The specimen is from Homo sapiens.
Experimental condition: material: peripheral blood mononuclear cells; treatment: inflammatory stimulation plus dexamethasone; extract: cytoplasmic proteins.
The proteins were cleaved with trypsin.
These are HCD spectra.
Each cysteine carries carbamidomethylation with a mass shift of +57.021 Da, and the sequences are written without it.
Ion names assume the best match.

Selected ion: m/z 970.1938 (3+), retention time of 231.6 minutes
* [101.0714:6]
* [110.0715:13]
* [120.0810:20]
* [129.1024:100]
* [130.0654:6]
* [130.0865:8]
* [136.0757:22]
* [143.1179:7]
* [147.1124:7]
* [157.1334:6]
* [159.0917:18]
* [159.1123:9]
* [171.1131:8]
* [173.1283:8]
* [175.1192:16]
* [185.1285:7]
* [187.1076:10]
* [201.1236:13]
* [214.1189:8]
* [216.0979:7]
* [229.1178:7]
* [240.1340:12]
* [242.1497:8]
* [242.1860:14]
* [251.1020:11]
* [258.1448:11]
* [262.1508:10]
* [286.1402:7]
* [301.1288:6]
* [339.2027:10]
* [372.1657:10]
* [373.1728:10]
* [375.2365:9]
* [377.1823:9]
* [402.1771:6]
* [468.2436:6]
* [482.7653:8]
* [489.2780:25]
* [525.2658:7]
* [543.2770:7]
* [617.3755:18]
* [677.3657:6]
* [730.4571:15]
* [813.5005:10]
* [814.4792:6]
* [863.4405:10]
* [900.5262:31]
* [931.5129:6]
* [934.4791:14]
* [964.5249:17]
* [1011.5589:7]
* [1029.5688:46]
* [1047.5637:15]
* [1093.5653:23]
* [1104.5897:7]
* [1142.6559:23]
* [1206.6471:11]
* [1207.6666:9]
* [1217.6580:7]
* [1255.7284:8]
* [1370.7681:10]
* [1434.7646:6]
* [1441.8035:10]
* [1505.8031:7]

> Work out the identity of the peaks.
1029.57 -> y(9)-CH4SO | 900.53 -> y(8)-CH4SO | 489.28 -> y(4) | 1093.57 -> y(9) | 1142.66 -> y(10)-CH4SO | 136.08 -> immonium Y | 617.38 -> y(5) | 159.09 -> immonium W | 964.52 -> y(8) | 175.12 -> y(1) | 730.46 -> y(6) | 1047.56 -> b(9) | 242.19 -> b(2) | 934.48 -> b(8) | 201.12 -> LS internal | 240.13 -> GLS-H2O internal | 258.14 -> GLS internal | 1206.65 -> y(10) | 1370.77 -> y(12)-CH4SO | 813.50 -> y(7)-CH4SO | 863.44 -> b(7) | 187.11 -> SV internal | 1441.80 -> y(13)-CH4SO | 373.17 -> SVAD internal | 372.17 -> NWA internal | 262.15 -> y(2) | 159.11 -> SV-CO internal | 375.24 -> y(3) | 171.11 -> IG internal | 482.77 -> y(8)++ | 242.15 -> AIG internal | 173.13 -> LS-CO internal | 1104.59 -> b(10) | 229.12 -> DL internal | 1505.80 -> y(13) | 143.12 -> IG-CO internal | 286.14 -> VAD internal | 216.10 -> TN internal | 1217.66 -> b(11) | 185.13 -> AI internal | 157.13 -> AI-CO internal | 931.51 -> y(17)++ | 1434.76 -> y(12) | 677.37 -> b(6) | 301.13 -> NW internal | 402.18 -> TNW internal

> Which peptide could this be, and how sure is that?
LKGYTNWAIGLSVADLIESM(+15.99)LKNLSR (prob. 0.99)